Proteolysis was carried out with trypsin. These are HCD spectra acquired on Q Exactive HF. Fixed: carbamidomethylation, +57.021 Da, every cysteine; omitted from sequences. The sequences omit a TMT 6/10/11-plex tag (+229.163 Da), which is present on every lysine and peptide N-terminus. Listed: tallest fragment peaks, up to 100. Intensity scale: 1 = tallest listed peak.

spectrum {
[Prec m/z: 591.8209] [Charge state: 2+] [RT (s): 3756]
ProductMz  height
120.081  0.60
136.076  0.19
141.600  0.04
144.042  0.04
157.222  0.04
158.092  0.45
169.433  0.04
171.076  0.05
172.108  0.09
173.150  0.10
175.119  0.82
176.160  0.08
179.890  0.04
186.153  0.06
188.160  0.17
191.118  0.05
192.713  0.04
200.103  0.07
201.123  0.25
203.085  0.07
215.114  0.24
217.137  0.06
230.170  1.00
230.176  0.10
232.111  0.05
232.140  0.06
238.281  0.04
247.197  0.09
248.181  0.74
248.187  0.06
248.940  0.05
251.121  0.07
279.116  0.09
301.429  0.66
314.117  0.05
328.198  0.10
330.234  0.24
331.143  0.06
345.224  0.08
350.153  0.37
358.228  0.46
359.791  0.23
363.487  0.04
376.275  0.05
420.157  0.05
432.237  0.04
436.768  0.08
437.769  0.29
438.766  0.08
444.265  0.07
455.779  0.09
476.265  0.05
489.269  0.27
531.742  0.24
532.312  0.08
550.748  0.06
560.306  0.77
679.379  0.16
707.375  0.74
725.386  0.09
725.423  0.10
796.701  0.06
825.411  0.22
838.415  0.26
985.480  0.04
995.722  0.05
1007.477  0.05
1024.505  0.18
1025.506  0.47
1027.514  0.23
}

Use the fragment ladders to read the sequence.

The 2+ precursor ion, m/z 591.8209, has neutral mass 1181.627 Da.

The y series is read from the C-terminus and starts from water plus a proton (19.018):
y1 175.119: +156.101 = R
y2 232.140: +57.021 = G
y3 345.224: +113.084 = L/I
y4 476.265: +131.041 = M
y ion 825.411: +349.146 = tentatively W + Y, order unknown
Gap from the last y ion to MH+: 357.22 = Q with the terminal +229.16

b series, read from the N-terminus, beginning at a proton (1.007):
b1 358.228: +357.221 = Q with the terminal +229.16
b2 489.269: +131.041 = M
b3 560.306: +71.037 = A
b4 707.375: +147.069 = F
b5 838.415: +131.040 = M
Going from the last b ion to the whole peptide (MH+ minus water): 326.21 = unidentified residues

QMAFMLGR matches; calculated mass 1181.625 Da. The masses do not tell L from I, so that choice is not read from the ladders.

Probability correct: 0.99
Fragment ions: 175.119 (y1), 232.140 (y2), 345.224 (y3), 476.265 (y4), 825.411 (y7), 358.228 (b1), 489.269 (b2), 560.306 (b3), 707.375 (b4), 838.415 (b5), 158.092 (y1-NH3), 215.114 (y2-NH3), 328.198 (y3-NH3), 330.234 (a1), 532.312 (a3), 679.379 (a4), 203.085 (int. MA), 251.121 (int. FM-CO), 279.116 (int. FM), 350.153 (int. MAF), 120.081 (immonium F), 230.170 (whole tag)